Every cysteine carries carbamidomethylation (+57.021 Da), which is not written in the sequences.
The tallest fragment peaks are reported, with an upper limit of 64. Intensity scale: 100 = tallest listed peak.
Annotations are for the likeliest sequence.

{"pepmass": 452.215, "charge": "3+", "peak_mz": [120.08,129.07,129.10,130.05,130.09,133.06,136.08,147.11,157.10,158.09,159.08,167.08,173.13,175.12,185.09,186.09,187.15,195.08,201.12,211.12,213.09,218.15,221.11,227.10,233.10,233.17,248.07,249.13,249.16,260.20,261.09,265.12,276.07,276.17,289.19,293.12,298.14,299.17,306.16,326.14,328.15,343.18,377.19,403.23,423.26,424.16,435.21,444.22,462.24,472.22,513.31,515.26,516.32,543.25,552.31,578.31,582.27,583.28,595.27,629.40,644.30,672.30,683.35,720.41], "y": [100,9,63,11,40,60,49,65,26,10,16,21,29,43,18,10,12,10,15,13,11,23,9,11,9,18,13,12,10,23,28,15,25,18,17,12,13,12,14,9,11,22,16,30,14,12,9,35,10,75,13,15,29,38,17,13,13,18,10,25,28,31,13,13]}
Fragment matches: 147.11 y1 +K | 260.20 y2 +L | 423.26 y3 +Y | 552.31 y4 +E | 683.35 y5 +M | 343.18 b3 +ARD | 472.22 b4 +E | 543.25 b5 +A | 672.30 b6 +E | 129.10 y1-H2O | 130.09 y1-NH3 | 211.12 b2-NH3 | 444.22 a4 | 515.26 a5 | 644.30 a6 | 424.16 int MEY | 136.08 imm. Y
Likeliest peptide: ARDEAEMEYLK - confident, 99%
Molecular formula: C57H91N15O21S
Cleavages seen: 8 of 10
Protein match: Merlin (NF2, P35240)
Location: 199-209
Order not shown by the fragments: A1-D3

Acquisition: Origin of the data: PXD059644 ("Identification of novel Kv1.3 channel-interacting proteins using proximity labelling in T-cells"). The analysed material came from Homo sapiens. Experimental condition: strain: Jurkat clone E6-1; material: cells; medium: RPMI-1640 with 10% FBS. The proteins had been digested by trypsin. The measurements were made on Q Exactive. Fragment peaks have been charge-reduced to 1+ wherever their charge could be determined.